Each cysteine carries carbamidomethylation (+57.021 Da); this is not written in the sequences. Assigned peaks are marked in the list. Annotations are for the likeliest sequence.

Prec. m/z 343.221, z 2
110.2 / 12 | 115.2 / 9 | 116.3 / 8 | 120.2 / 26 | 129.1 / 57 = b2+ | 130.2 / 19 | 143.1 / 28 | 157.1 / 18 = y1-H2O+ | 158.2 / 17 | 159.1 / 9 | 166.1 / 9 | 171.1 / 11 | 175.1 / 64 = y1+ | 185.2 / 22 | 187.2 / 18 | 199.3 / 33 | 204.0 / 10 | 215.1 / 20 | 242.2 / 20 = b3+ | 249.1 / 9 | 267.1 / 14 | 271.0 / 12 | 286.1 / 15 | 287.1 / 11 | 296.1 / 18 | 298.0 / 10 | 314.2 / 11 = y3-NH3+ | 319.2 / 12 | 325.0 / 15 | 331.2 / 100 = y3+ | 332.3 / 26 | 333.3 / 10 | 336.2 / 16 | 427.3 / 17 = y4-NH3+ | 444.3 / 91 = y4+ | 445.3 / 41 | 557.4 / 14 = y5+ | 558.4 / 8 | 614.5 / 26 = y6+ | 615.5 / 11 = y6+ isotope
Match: AGLIGVR, probability 0.99
PTMs: none | Chemical formula: C30H56N10O8 | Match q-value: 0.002 | Precursor neutral mass: 684.427 Da

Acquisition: The analysed material came from Methylorubrum extorquens PA1. Experimental condition: strain: PA1; material: bacterial cells. The peptides come from proteins digested with trypsin. Recorded with HCD fragmentation (instrument: Orbitrap Fusion). Fragment tolerance: 0.5 m/z.